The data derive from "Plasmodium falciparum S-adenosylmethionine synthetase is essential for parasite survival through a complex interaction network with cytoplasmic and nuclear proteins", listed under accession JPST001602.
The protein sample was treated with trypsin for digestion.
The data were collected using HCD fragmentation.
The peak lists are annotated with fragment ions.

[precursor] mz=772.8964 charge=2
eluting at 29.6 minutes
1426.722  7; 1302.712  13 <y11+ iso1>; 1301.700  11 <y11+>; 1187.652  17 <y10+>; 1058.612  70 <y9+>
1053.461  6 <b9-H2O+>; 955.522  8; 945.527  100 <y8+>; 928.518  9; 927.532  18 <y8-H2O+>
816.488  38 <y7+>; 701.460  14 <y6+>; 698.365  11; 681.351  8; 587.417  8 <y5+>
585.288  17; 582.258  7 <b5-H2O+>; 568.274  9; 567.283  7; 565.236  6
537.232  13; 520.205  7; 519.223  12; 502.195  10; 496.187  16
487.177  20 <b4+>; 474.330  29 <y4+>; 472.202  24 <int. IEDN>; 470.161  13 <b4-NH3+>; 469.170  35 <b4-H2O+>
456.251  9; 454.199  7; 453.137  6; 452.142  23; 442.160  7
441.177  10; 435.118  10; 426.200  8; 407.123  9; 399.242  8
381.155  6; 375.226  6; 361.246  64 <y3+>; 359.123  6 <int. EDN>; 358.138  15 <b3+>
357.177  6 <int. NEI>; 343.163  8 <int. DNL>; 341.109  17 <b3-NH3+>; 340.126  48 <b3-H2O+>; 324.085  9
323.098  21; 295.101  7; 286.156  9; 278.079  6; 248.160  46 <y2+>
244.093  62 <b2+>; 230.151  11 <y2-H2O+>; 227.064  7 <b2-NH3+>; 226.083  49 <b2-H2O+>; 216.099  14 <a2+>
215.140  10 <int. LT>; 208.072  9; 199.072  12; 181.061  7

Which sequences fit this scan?
ENNEIEDNLILTK (99%)

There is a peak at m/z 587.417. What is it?
The signal at m/z 587.417 is annotated y5+: the last 5 residues (LILTK), charge 1+.

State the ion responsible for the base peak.
The ion y8+ gives the peak at m/z 945.527; it corresponds to the last 8 residues (EDNLILTK), charge 1+.

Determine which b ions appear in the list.
b2, b3 and b4.

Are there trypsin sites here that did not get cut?
Zero.